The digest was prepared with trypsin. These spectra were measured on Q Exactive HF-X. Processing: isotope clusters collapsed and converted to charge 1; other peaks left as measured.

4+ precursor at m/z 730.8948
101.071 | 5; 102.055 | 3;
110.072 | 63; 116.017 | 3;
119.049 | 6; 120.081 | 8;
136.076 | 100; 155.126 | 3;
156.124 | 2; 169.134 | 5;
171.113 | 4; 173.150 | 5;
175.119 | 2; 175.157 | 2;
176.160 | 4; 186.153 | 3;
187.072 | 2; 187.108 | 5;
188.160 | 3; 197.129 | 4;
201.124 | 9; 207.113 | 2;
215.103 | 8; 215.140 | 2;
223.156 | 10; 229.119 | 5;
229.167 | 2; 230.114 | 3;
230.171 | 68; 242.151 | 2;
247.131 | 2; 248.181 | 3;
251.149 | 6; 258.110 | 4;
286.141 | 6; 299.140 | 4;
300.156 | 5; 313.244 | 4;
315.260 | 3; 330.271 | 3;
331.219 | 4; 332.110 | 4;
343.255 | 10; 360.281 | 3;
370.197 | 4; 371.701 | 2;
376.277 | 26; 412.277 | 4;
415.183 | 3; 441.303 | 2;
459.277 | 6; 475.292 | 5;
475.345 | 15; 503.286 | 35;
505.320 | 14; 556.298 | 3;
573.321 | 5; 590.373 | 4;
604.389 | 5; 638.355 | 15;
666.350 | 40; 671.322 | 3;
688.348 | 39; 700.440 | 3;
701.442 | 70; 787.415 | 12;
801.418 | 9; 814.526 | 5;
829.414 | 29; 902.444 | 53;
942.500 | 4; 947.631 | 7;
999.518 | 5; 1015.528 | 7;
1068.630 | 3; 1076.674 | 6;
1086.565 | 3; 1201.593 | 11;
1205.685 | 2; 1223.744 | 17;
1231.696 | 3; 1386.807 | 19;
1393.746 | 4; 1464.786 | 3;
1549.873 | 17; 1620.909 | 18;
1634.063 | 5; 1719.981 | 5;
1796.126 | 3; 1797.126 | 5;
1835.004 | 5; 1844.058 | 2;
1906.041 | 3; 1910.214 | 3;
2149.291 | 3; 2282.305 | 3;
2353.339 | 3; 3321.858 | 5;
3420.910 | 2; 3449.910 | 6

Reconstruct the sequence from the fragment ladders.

A precursor at m/z 730.8948 with charge 4+ means a neutral mass of 2919.550 Da.

In the y series, reading runs from the C-terminus and begins at water plus a proton (19.018):
y1 376.277: +357.259 = K(+229.16)
y2 475.345: +99.068 = V
y3 590.373: +115.028 = D
y4 947.631: +357.258 = K(+229.16)
y5 1076.674: +129.043 = E
y6 1223.744: +147.070 = F
y7 1386.807: +163.063 = Y
y8 1549.873: +163.066 = Y
y9 1620.909: +71.036 = A
y10 1719.981: +99.072 = V
y11 1835.004: +115.023 = D
y12 1906.041: +71.037 = A
How far from the last y ion to MH+? 1014.52 = residues not identified by this step

b ladder as read from the N-terminus, with a proton (1.007) as the base:
b1 331.219: +330.212 = T with the terminal +229.16
b2 459.277: +128.058 = Q
b3 573.321: +114.044 = N
b4 688.348: +115.027 = D
b5 787.415: +99.067 = V
b6 902.444: +115.029 = D
b7 1015.528: +113.084 = L/I
b8 1086.565: +71.037 = A
b9 1201.593: +115.028 = D

The matching sequence is [TMT6plex]-TQNDVDIADVAYYFEK[TMT6plex]DVK[TMT6plex], which has a calculated mass of 2919.547 Da. The ladders do not distinguish L from I.

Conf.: firm, 99%
Marked peaks: 101.07 (Q immonium), 102.06 (E immonium), 120.08 (F immonium), 136.08 (Y immonium), 230.17 (cleaved tag), 286.14 (ADV internal), 300.16 (DIA internal), 331.22 (b_1), 376.28 (y_1), 415.18 (DIAD internal), 459.28 (b_2), 475.35 (y_2), 556.30 (b_3-NH3), 573.32 (b_3), 590.37 (y_3), 671.32 (b_4-NH3), 688.35 (b_4), 787.42 (b_5), 902.44 (b_6), 947.63 (y_4), 1015.53 (b_7), 1076.67 (y_5), 1086.57 (b_8), 1201.59 (b_9), 1223.74 (y_6), 1386.81 (y_7), 1549.87 (y_8), 1620.91 (y_9), 1719.98 (y_10), 1835.00 (y_11), 1906.04 (y_12)